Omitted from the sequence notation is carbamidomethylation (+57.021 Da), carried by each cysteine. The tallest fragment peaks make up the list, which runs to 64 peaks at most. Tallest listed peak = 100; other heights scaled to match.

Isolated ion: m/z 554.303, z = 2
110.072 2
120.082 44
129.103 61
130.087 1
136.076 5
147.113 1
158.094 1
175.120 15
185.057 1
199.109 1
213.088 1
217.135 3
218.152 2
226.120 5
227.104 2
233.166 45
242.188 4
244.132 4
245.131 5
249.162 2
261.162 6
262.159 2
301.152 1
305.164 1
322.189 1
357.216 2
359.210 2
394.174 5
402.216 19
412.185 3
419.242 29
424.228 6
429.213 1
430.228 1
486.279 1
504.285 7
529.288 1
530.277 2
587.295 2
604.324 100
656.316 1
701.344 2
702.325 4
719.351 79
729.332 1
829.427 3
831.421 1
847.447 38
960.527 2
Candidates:
1. FLKDGQPFR	confident
Chemical formula: C52H78N14O13; Monoisotopic mass: 1106.5873 Da; Explained intensity: 82%; Precursor neutral mass: 1106.591 Da
Assigned peaks:
  175.120 y1
  322.189 y2
  419.242 y3
  604.324 y5
  719.351 y6
  847.447 y7
  424.228 y7^2
  960.527 y8
  261.162 b2
  504.285 b4
  158.094 y1-NH3
  305.164 y2-NH3
  402.216 y3-NH3
  529.288 y4-H2O
  530.277 y4-NH3
  587.295 y5-NH3
  701.344 y6-H2O
  702.325 y6-NH3
  486.279 b4-H2O
  244.132 b4-NH3^2
  233.166 a2
  217.135 internal-PF-CO
  226.120 internal-QP
  242.188 internal-LK
  245.131 internal-PF
  301.152 internal-KDG
  357.216 internal-LKD
  429.213 internal-KDGQ
  120.082 Imm-F

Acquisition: Species of origin: Homo sapiens. Fragmentation | HCD.